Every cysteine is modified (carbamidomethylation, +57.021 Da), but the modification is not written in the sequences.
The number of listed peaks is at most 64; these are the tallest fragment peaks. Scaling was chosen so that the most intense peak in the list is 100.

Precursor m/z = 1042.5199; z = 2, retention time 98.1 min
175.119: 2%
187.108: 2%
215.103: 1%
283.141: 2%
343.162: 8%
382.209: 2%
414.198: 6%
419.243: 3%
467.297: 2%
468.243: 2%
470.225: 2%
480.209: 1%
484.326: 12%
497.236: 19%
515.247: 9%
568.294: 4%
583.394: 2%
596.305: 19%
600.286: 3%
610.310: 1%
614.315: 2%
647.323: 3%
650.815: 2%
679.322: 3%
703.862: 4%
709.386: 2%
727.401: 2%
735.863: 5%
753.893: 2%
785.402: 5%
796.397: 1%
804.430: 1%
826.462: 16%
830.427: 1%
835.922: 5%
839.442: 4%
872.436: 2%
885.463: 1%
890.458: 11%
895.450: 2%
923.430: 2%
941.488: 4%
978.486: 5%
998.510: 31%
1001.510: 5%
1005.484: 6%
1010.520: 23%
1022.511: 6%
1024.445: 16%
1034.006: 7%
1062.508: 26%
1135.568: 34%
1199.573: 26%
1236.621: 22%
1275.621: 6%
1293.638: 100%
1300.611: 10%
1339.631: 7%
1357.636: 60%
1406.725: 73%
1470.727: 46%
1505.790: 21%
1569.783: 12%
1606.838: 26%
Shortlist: {"DVQATVIGTHGDCM(ox)VPLVR": "very high, 99%"}
Modifications: oxidation on M14; Molecular formula: C87H146N26O29S2; Organism: Toxoplasma gondii; Observed mass: 2083.025 Da; Stretches of unproven order: D1-V2, C13-M14, P16-V18
Peak assignments: 1293.64 = y12-64, 1406.73 = y13-64, 1357.64 = y12, 1470.73 = y13, 1135.57 = y10-64, 998.51 = y9-64, 1062.51 = y9, 1199.57 = y10, 1606.84 = y15-64, 1010.52 = prec-64^2, 1236.62 = y11-64, 1505.79 = y14-64, 497.24 = b5-18, 596.31 = b6-18, 826.46 = y7-64, 1569.78 = y14, 484.33 = y4, 890.46 = y7, 1300.61 = y11, 515.25 = b5, 343.16 = b3, 1034.01 = prec-17^2, 1339.63 = y12-18, 1005.48 = y8, 414.20 = b4, 835.92 = y15^2, 735.86 = y13^2, 785.40 = y14^2, 703.86 = y13-64^2, 941.49 = y8-64, 679.32 = y12^2, 647.32 = y12-64^2, 600.29 = y10^2, 583.39 = y5, 467.30 = y4-17, 175.12 = y1, 709.39 = b7-18, 614.32 = b6, 650.82 = y11^2, 727.40 = b7, 187.11 = a2, 215.10 = b2, 885.46 = b9

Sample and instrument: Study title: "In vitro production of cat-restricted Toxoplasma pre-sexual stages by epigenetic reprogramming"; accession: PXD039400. Species in the dataset: Homo sapiens and Toxoplasma gondii RH. The sample: strain: RH AP2XII-1 mAID / AP2XI-2 mAID; material: infected human foreskin fibroblast cells; genotype: AP2XII-1 and AP2XI-2 conditional double knockdown (auxin-inducible degron); treatment: indole-3-acetic acid (AP2 depletion); time: 48 h; medium: DMEM with 10% fetal bovine serum. Protein digestion was performed with trypsin. Data acquired on Q Exactive HF.